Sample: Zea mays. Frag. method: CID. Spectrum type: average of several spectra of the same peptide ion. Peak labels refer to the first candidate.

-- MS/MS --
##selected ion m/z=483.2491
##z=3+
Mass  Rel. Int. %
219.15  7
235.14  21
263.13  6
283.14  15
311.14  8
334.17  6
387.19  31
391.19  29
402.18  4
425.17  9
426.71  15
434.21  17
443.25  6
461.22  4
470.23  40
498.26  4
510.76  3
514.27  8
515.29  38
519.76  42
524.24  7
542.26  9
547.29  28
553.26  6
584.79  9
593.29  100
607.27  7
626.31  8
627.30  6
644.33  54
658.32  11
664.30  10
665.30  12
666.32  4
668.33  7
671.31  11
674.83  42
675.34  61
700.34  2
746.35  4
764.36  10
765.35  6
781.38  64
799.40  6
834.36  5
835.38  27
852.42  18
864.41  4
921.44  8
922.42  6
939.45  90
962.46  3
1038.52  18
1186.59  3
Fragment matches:
387.19,y3 +PDR
515.29,y4 +K
644.33,y5 +E
781.38,y6 +H
391.19,y6++
852.42,y7 +A
426.71,y7++
939.45,y8 +S
470.23,y8++
1038.52,y9 +V
519.76,y9++
593.29,y10++ +F
674.83,y11++ +Y
263.13,b2 +VY
498.26,y4-NH3
626.31,y5-H2O
627.30,y5-NH3
764.36,y6-NH3
921.44,y8-H2O
922.42,y8-NH3
461.22,y8-H2O++
510.76,y9-H2O++
584.79,y10-NH3++
235.14,a2
283.14,int YF-CO
311.14,int YF
334.17,int FVS
425.17,int SAHE
675.34,y11++ iso1
765.35,y6-NH3 iso1
Putative peptide: VYFVSAHEKPDR, high, 99%
Formula: C66H98N18O19
Calculated mass: 1446.7256 Da
Backbone bonds with an ion: 9 of 11